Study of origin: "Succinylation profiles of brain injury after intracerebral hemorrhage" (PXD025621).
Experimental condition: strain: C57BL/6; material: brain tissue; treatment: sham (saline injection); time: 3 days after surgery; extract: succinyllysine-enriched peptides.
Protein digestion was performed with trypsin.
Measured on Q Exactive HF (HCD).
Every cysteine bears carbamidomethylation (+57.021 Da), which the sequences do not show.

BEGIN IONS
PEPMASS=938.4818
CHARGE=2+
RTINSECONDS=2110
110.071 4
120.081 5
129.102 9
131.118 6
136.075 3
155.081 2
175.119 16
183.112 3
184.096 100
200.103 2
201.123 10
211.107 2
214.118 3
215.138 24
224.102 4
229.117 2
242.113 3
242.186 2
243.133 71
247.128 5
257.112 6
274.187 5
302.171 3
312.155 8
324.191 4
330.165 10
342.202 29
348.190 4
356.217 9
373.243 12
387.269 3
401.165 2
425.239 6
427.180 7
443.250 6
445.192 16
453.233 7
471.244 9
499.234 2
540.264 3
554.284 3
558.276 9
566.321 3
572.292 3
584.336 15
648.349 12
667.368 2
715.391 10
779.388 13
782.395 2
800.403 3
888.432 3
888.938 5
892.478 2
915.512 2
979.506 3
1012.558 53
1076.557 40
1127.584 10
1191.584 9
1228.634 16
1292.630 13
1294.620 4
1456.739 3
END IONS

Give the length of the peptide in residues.
16 residues.

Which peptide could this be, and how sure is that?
{"LEIK[Succinyl]TDPSIMGGM[Oxidation]IVR": "98%"}

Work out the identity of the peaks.
175.119,y1
215.138,a2
243.133,b2
274.187,y2
356.217,b3
387.269,y3
401.165,int TDPS
425.239,int IK[Succinyl]T-H2O
427.180,int K[Succinyl]TD-H2O
443.250,int IK[Succinyl]T
445.192,int K[Succinyl]TD
453.233,int EIK[Succinyl]-H2O
471.244,int EIK[Succinyl]
558.276,int IK[Succinyl]TD
566.321,b4-H2O
572.292,int EIK[Succinyl]T
648.349,y6
667.368,b5-H2O
715.391,y7-CH4SO
779.388,y7
782.395,b6-H2O
800.403,b6
892.478,y8
915.512,y9-CH4SO
979.506,y9
1012.558,y10-CH4SO
1076.557,y10
1127.584,y11-CH4SO
1191.584,y11
1228.634,y12-CH4SO
1292.630,y12
1456.739,y13-CH4SO

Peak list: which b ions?
b2, b3 and b6.

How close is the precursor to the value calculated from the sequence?
By calculation the m/z is 938.4814, which means an error of +0.5 ppm.

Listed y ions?
y1, y2, y3, y6, y7, y8, y9, y10, y11 and y12.